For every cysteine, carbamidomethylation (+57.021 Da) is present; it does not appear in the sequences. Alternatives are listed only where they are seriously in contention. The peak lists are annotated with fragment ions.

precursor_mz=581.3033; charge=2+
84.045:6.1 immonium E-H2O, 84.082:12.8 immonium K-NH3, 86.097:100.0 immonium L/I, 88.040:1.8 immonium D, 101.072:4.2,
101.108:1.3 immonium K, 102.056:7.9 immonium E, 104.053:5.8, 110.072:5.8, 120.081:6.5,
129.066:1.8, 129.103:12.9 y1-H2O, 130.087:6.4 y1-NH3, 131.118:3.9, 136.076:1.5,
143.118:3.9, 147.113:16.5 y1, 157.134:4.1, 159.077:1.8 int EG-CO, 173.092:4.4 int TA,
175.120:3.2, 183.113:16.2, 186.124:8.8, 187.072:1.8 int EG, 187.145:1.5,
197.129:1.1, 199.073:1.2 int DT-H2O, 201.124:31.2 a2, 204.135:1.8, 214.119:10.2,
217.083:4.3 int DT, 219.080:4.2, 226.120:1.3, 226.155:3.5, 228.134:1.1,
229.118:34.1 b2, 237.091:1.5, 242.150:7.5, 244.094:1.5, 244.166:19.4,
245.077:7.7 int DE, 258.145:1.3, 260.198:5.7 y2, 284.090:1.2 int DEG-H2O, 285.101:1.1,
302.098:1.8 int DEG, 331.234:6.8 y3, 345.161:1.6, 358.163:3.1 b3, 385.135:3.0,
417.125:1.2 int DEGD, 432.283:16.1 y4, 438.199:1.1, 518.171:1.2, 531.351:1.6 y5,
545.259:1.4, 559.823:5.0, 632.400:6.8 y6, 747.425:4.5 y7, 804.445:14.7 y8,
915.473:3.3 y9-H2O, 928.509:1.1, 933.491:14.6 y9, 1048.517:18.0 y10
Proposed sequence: LDEGDTVTALK
Reliability: firm
Mods: none
Error: -0.4 ppm
Explained intensity: 72%
Backbone bonds with an ion: 10 of 10
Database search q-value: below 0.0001
Protein match: HemY domain protein (Pden_1995, A1B3J3)
Protein positions: 190-200
Taxon: Paracoccus denitrificans
Measured neutral mass: 1160.592 Da

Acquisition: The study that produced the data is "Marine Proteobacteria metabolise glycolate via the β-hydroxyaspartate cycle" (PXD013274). The sample was obtained from Paracoccus denitrificans PD1222. Experimental condition: strain: PD1222; material: cells; time: mid-exponential phase; extract: SDS lysate, tryptic peptides (SP3). Protein digestion was performed with trypsin. Spectra from Q Exactive.